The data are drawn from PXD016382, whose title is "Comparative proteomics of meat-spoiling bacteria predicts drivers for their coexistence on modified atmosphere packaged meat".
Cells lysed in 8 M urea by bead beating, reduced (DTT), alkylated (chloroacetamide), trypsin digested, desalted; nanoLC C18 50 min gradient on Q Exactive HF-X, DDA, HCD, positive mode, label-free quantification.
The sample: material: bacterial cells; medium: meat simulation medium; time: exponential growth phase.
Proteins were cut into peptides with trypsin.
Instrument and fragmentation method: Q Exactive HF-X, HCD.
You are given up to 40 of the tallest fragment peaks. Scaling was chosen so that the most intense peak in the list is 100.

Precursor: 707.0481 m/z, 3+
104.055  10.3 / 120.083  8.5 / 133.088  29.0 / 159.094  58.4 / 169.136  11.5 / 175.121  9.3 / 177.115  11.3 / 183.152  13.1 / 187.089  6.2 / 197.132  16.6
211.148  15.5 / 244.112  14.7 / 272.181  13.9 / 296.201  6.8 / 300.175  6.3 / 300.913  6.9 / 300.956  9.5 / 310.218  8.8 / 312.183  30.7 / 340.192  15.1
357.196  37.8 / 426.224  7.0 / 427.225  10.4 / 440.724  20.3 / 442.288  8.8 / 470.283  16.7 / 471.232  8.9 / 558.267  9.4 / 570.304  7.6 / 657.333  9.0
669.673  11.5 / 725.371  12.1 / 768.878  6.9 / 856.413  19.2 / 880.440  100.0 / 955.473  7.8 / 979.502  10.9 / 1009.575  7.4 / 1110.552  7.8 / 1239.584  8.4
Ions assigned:
* 175.121 = y1 +R
* 312.183 = y2 +H
* 426.224 = y3 +N
* 880.440 = y7
* 440.724 = y7²⁺
* 979.502 = y8 +V
* 1110.552 = y9 +M
* 1239.584 = y10 +E
* 725.371 = y12²⁺ +PI
* 768.878 = y13²⁺ +S
* 357.196 = b3 +IGW
* 470.283 = b4 +I
* 1009.575 = b9
* 442.288 = a4
* 169.136 = int. VP-CO
* 183.152 = int. PI-CO
* 197.132 = int. VP
* 211.148 = int. PI
* 244.112 = int. GW
* 272.181 = int. WI-CO
* 300.175 = int. WI
* 340.192 = int. PIE
* 427.225 = int. SPIE
* 471.232 = int. PIEM
* 570.304 = int. PIEMV
* 104.055 = M immonium
* 159.094 = W immonium
Peptide: IGWIISPIEMVPELN(+0.98)NHR
Conf.: 80%
Runners-up: IGWIISPIEMVPELNN(+0.98)HR (10%)
Measured neutral mass: 2118.122 Da